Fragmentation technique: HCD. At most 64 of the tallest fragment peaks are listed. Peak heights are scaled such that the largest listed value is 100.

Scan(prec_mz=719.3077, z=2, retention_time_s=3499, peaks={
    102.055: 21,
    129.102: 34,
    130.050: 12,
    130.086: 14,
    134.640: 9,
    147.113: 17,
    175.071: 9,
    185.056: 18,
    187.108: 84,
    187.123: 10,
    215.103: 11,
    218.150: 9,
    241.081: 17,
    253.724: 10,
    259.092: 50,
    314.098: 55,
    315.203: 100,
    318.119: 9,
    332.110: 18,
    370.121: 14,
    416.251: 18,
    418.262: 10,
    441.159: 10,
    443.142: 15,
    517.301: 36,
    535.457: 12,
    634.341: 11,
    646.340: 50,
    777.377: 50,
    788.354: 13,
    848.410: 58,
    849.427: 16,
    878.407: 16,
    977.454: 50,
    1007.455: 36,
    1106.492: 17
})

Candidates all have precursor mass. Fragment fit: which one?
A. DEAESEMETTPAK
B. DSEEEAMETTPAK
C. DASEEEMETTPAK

(B)
How many b and y ions match? 7 for A, 11 for B and 7 for C.

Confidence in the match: very strong, 99%
Fragment annotation: 147.11 -> y1+; 218.15 -> y2+; 315.20 -> y3+; 416.25 -> y4+; 517.30 -> y5+; 646.34 -> y6+; 777.38 -> y7+; 848.41 -> y8+; 977.45 -> y9+; 1106.49 -> y10+; 332.11 -> b3+; 129.10 -> y1-H2O+; 130.09 -> y1-NH3+; 185.06 -> b2-H2O+; 314.10 -> b3-H2O+; 443.14 -> b4-H2O+; 175.07 -> a2+; 241.08 -> int(EE-H2O); 259.09 -> int(EE); 102.06 -> imm. E